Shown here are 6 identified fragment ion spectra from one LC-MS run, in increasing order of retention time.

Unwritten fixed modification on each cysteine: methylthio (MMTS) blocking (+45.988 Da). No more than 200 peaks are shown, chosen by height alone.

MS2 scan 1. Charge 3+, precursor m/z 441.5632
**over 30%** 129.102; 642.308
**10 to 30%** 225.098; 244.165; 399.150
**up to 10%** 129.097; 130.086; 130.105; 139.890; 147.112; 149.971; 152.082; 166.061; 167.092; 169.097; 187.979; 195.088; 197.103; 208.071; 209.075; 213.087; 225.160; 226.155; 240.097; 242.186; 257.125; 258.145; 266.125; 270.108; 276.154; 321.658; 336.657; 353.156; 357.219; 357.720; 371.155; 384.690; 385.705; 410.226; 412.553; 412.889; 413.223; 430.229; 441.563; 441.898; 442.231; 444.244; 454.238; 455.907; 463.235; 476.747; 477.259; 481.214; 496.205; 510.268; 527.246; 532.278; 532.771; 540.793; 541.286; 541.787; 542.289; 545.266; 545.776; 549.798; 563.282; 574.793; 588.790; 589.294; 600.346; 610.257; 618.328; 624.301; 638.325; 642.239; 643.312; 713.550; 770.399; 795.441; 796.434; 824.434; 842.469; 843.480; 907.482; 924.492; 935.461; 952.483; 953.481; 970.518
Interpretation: SHQQELRPAEK (0.99)
Cleavages seen: 9 of 10 | Measured neutral mass: 1321.668 Da
Fragment annotation: 129.102: y(1)-H2O, 225.098: b(2), 147.112: y(1), 130.086: y(1)-NH3, 541.286: y(9)-NH3++, 197.103: a(2), 540.793: y(9)-H2O++, 412.553: y(10)+++, 412.889: y(10)+++ 13C, 353.156: b(3), 357.219: y(6)++, 842.469: y(7), 442.231: p+++ 13C2, 444.244: y(4), 441.898: p+++ 13C, 541.787: y(9)-NH3++ 13C, 477.259: y(8)-NH3++, 441.563: p+++, 549.798: y(9)++, 589.294: b(10)++ 13C, 258.145: y(2)-H2O, 588.790: b(10)++, 130.105: y(1)-H2O 13C, 413.223: y(10)+++ 13C2, 618.328: y(10)++, 357.720: y(6)++ 13C, 481.214: b(4), 600.346: y(5), 276.154: y(2), 454.238: internal RPAE, 843.480: y(7) 13C, 542.289: y(9)-NH3++ 13C2, 610.257: b(5)

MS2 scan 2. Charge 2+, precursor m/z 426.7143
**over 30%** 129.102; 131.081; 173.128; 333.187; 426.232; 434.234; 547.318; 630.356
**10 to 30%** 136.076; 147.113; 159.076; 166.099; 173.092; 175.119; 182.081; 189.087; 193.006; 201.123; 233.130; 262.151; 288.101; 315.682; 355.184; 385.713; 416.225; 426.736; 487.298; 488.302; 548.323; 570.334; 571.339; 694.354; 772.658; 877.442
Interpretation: GTM(+15.99)LTASR (0.99)
Cleavages seen: 6 of 7 | Measured neutral mass: 851.414 Da
Fragment annotation: 547.318: y(5), 434.234: y(4), 630.356: y(6)-CH4SO, 333.187: y(3), 131.081: a(2), 416.225: y(4)-H2O, 159.076: b(2), 288.101: b(3)-H2O, 548.323: y(5) 13C, 175.119: y(1), 694.354: y(6), 173.092: internal TA, 262.151: y(2)

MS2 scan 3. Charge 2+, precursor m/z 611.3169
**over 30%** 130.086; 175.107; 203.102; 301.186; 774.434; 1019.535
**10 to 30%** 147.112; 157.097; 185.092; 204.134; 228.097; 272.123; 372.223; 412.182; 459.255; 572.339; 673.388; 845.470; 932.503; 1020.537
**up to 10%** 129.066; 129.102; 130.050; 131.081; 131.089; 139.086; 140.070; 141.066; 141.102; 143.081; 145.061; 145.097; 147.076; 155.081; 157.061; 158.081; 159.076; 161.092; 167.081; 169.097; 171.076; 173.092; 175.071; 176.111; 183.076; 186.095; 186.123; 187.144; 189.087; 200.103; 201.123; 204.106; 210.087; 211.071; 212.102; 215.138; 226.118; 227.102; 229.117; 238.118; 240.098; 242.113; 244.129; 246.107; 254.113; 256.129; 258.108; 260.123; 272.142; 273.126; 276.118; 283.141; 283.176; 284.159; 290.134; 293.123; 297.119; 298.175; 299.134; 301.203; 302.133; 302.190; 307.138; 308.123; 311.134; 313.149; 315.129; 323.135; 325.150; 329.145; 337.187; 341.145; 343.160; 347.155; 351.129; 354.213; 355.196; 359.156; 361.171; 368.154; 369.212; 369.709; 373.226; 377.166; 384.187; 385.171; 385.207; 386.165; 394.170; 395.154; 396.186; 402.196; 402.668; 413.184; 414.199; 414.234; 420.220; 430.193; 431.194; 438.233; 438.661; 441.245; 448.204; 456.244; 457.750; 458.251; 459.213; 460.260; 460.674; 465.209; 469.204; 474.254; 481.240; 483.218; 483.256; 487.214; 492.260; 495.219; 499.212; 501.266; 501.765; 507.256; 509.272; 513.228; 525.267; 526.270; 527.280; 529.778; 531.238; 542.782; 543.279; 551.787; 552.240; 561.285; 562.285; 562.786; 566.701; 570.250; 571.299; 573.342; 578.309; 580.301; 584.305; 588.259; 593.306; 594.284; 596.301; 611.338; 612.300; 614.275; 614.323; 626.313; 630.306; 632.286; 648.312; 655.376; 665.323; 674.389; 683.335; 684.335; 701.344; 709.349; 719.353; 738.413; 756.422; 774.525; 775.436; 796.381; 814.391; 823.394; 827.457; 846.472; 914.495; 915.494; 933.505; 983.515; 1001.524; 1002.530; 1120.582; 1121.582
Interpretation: TTSSATTISAPGK (0.99)
Cleavages seen: 12 of 12 | Measured neutral mass: 1220.619 Da
Fragment annotation: 301.186: y(3), 175.107: a(2), 130.086: y(1)-NH3, 1019.535: y(11), 203.102: b(2), 774.434: y(8), 185.092: b(2)-H2O, 459.255: y(5), 673.388: y(7), 372.223: y(4), 932.503: y(10), 845.470: y(9), 1020.537: y(11) 13C, 272.123: b(3)-H2O, 572.339: y(6), 228.097: internal SSA-H2O, 147.112: y(1), 204.134: y(2), 775.436: y(8) 13C, 430.193: b(5)-H2O, 159.076: internal SA, 302.190: y(3) 13C, 129.102: y(1)-H2O, 283.176: y(3)-H2O, 933.505: y(10) 13C, 1001.524: y(11)-H2O, 846.472: y(9) 13C, 157.061: internal SS-H2O, 359.156: b(4)-H2O, 460.260: y(5) 13C, 674.389: y(7) 13C, 189.087: internal TS, 171.076: internal TS-H2O, 173.092: internal AT, 175.071: internal SS, 147.076: internal SS-CO, 161.092: internal TS-CO, 258.108: internal TSS-H2O, 186.123: y(2)-H2O, 448.204: b(5), 501.266: y(11)-H2O++, 242.113: internal SAT-H2O, 914.495: y(10)-H2O, 141.066: internal SA-H2O, 256.129: internal SAP, 457.750: y(10)-H2O++, 246.107: internal SSA, 347.155: internal TSSA, 573.342: y(6) 13C, 1002.530: y(11)-H2O 13C, 176.111: a(2) 13C, 204.106: b(2) 13C, 1120.582: y(12), 155.081: internal PG, 141.102: internal AP-CO, 414.234: y(9)-H2O++, 827.457: y(9)-H2O, 756.422: y(8)-H2O, 169.097: internal AP, 131.081: internal SA-CO, 215.138: internal TI, 131.089: y(1)-NH3 13C, 284.159: y(3)-NH3, 373.226: y(4) 13C, 186.095: b(2)-H2O 13C, 290.134: b(3), 501.765: y(11)-H2O++ 13C, 355.196: y(4)-NH3, 226.118: internal APG, 531.238: b(6)-H2O, 377.166: b(4), 313.149: internal SAPG, 441.245: y(5)-H2O, 1121.582: y(12) 13C, 915.494: y(10)-H2O 13C, 260.123: internal SAT, 354.213: y(4)-H2O, 369.212: internal ISAP, 201.123: internal IS, 187.144: internal TI-CO, 361.171: internal SATT, 458.251: y(10)-H2O++ 13C, 273.126: b(3)-H2O 13C, 238.118: internal SAP-H2O, 551.787: y(12)-H2O++, 145.097: internal AT-CO, 632.286: b(7)-H2O, 276.118: internal TSS, 431.194: b(5)-H2O 13C, 655.376: y(7)-H2O

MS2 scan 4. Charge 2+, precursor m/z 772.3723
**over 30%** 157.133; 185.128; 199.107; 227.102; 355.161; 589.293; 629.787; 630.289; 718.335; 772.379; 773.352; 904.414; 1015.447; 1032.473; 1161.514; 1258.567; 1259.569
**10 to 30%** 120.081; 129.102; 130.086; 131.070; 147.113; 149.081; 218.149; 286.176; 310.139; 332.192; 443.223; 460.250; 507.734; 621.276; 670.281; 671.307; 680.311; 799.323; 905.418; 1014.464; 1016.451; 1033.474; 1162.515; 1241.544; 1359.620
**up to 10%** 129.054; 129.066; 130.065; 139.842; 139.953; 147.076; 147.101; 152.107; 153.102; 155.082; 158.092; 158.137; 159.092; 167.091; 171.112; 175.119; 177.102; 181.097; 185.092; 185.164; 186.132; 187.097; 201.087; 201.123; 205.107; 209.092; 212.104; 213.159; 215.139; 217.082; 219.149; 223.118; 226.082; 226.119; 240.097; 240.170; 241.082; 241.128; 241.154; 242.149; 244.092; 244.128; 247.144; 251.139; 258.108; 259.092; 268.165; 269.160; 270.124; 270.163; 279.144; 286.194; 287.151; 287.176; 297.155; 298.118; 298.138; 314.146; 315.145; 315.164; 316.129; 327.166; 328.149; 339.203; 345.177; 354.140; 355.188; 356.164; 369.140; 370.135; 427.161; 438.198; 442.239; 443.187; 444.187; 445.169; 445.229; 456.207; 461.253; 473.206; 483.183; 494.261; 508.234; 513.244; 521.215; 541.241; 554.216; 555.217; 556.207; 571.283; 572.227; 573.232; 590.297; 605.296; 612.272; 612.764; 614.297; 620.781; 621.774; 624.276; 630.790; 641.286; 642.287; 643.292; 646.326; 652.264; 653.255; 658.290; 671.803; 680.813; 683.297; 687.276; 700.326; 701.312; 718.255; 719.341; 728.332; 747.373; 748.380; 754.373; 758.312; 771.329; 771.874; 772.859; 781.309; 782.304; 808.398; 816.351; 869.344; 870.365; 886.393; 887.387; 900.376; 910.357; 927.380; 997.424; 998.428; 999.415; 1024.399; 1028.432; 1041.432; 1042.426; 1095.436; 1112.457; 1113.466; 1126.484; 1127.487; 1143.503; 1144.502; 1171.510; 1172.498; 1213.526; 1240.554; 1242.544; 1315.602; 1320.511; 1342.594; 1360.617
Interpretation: ALTPEQWEEQNAK (0.99)
Cleavages seen: 11 of 12 | Measured neutral mass: 1542.730 Da
Fragment annotation: 185.128: b(2), 1258.567: y(10), 157.133: a(2), 904.414: y(7), 629.787: y(10)++, 718.335: y(6), 227.102: internal PE, 355.161: internal PEQ, 1032.473: y(8), 199.107: internal TP, 1259.569: y(10) 13C, 630.289: y(10)++ 13C, 589.293: y(5), 1161.514: y(9), 1015.447: y(8)-NH3, 286.176: b(3), 905.418: y(7) 13C, 621.276: y(10)-NH3++, 332.192: y(3), 460.250: y(4), 1033.474: y(8) 13C, 1162.515: y(9) 13C, 129.102: y(1)-H2O, 147.113: y(1), 680.311: y(11)++, 507.734: y(8)-H2O++, 1359.620: y(11), 218.149: y(2), 671.307: y(11)-H2O++, 1016.451: y(8)-NH3 13C, 1014.464: y(8)-H2O, 310.139: internal TPE-H2O, 443.223: y(4)-NH3, 670.281: internal PEQWE, 799.323: internal PEQWEE, 1241.544: y(10)-NH3, 130.086: y(1)-NH3, 719.341: y(6) 13C, 181.097: internal TP-H2O, 700.326: y(6)-H2O, 171.112: internal TP-CO, 620.781: y(10)-H2O++, 258.108: internal EQ, 1143.503: y(9)-H2O, 215.139: internal LT, 315.164: y(3)-NH3, 541.241: internal PEQW, 887.387: y(7)-NH3, 328.149: internal TPE, 456.207: internal TPEQ, 671.803: y(11)-H2O++ 13C, 1360.617: y(11) 13C, 571.283: y(5)-H2O, 240.097: internal EQ-H2O, 680.813: y(11)++ 13C, 1144.502: y(9)-H2O 13C, 621.774: y(10)-NH3++ 13C, 442.239: y(4)-H2O, 159.092: imm(W), 590.297: y(5) 13C, 1242.544: y(10)-NH3 13C, 298.118: internal WE-H2O, 186.132: b(2) 13C, 508.234: y(8)-H2O++ 13C, 259.092: internal EE, 444.187: internal EQW, 701.312: y(6)-NH3, 241.082: internal EE-H2O, 427.161: internal WEE-H2O, 356.164: internal PEQ 13C, 268.165: b(3)-H2O, 573.232: internal EQWE, 315.145: internal QW, 1240.554: y(10)-H2O, 287.151: internal QW-CO, 209.092: internal PE-H2O, 201.123: y(2)-NH3, 158.137: a(2) 13C, 630.790: y(10)++ 13C2, 461.253: y(4) 13C, 1342.594: y(11)-NH3, 494.261: b(5)-H2O, 808.398: b(7)-H2O, 287.176: b(3) 13C, 443.187: internal EQNA, 445.169: internal WEE, 316.129: internal WE, 314.146: internal QNA

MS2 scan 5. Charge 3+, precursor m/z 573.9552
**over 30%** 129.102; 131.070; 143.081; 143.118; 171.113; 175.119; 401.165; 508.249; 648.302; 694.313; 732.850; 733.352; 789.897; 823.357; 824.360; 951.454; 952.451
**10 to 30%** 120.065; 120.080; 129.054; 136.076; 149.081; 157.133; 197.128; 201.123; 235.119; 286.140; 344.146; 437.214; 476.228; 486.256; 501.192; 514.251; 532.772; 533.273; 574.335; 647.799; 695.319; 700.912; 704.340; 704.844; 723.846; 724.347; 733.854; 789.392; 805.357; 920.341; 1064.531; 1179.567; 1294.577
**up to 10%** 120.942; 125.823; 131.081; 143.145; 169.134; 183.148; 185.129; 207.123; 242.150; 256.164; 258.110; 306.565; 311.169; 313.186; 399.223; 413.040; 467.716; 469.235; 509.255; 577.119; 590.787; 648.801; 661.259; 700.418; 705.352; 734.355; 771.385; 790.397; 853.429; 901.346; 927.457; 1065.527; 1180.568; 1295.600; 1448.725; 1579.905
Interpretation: AALGLDDIKEGEAFDR (0.99)
Cleavages seen: 12 of 15 | Measured neutral mass: 1718.844 Da
Fragment annotation: 732.850: y(13)++, 733.352: y(13)++ 13C, 951.454: y(8), 823.357: y(7), 694.313: y(6), 175.119: y(1), 143.081: b(2), 401.165: internal GLDD, 824.360: y(7) 13C, 952.451: y(8) 13C, 143.118: internal LG-CO, 171.113: internal LG, 508.249: y(4), 789.897: y(14)++ 13C, 648.302: y(11)++ 13C, 476.228: y(8)++, 532.772: y(9)++, 157.133: internal AL-CO, 647.799: y(11)++, 733.854: y(13)++ 13C2, 486.256: internal DIKE, 695.319: y(6) 13C, 789.392: y(14)++, 704.340: y(12)++, 344.146: internal LDD, 1064.531: y(9), 1294.577: y(11), 286.140: internal GLD, 1179.567: y(10), 704.844: y(12)++ 13C, 533.273: y(9)++ 13C, 120.080: imm(F), 723.846: y(13)-H2O++, 437.214: y(3), 724.347: y(13)-H2O++ 13C, 648.801: y(11)++ 13C2, 790.397: y(14)++ 13C2, 734.355: y(13)++ 13C3, 399.223: internal LGLD, 509.255: y(4) 13C, 1180.568: y(10) 13C, 1065.527: y(9) 13C, 313.186: b(4), 705.352: y(12)++ 13C2, 185.129: internal AL, 256.164: b(3), 467.716: y(8)-NH3++, 242.150: internal ALG, 258.110: internal GEA

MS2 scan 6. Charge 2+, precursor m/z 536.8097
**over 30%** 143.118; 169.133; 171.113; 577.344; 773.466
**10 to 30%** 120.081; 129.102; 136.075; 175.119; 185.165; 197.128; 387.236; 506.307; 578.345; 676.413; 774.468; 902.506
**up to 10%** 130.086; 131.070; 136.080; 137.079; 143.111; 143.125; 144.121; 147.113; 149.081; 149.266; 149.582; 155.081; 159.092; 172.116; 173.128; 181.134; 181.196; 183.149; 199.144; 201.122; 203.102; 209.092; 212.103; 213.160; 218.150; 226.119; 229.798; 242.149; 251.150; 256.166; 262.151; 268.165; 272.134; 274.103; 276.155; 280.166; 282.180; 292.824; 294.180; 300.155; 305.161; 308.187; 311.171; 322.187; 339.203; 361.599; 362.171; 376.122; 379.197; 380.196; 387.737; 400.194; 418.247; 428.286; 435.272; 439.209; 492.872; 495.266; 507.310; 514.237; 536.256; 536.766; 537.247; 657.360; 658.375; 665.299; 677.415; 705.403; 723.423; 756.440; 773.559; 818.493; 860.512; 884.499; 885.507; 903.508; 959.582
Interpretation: GLEPVAAIFR (0.99)
Cleavages seen: 8 of 9 | Measured neutral mass: 1071.605 Da
Fragment annotation: 773.466: y(7), 143.118: a(2), 577.344: y(5), 171.113: b(2), 169.133: internal PV-CO, 774.468: y(7) 13C, 676.413: y(6), 506.307: y(4), 175.119: y(1), 387.236: y(7)++, 197.128: internal PV, 120.081: imm(F), 902.506: y(8), 578.345: y(5) 13C, 435.272: y(3), 322.187: y(2), 268.165: internal PVA, 677.415: y(6) 13C, 339.203: internal PVAA, 379.197: b(4)-H2O, 305.161: y(2)-NH3, 884.499: y(8)-H2O, 507.310: y(4) 13C, 144.121: a(2) 13C, 387.737: y(7)++ 13C, 903.508: y(8) 13C, 300.155: b(3), 756.440: y(7)-NH3, 418.247: y(3)-NH3, 242.149: internal VAA, 172.116: b(2) 13C, 885.507: y(8)-H2O 13C, 256.166: internal AAI

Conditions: The sample derives from Marchantia polymorpha. Proteolytic enzyme: trypsin. The mass spectrometer used was Orbitrap Exploris 480, with HCD as the fragmentation method.